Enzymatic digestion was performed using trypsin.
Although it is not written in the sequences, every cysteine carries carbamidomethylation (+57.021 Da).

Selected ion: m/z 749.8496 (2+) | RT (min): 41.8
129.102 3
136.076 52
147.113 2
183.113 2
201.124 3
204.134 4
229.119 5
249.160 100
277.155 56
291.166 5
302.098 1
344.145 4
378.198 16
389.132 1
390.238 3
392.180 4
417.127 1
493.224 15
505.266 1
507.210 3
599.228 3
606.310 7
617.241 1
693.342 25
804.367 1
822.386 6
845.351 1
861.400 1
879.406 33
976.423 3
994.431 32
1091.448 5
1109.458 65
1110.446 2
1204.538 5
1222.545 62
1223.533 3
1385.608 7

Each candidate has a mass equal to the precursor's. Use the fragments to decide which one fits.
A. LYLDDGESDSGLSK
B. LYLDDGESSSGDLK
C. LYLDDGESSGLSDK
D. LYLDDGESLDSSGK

D
Matching the b and y ions to the spectrum gives 12 for A, 12 for B, 12 for C and 16 for D.

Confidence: very high, 99%
Fragment matches:
y1-18 129.102
immonium Y 136.076
y1 147.113
internal-SL-18 183.113
internal-SL 201.124
y2 204.134
internal-LD 229.119
a2 249.160
b2 277.155
y3 291.166
internal-DGE 302.098
internal-LDD 344.145
y4 378.198
internal-DGES 389.132
b3 390.238
internal-YLD 392.180
internal-DDGE 417.127
y5 493.224
b4 505.266
internal-YLDD 507.210
y6 606.310
y7 693.342
y8-18 804.367
y8 822.386
y9-18 861.400
y9 879.406
y10-18 976.423
y10 994.431
y11-18 1091.448
y11 1109.458
y12-18 1204.538
y12 1222.545
y13 1385.608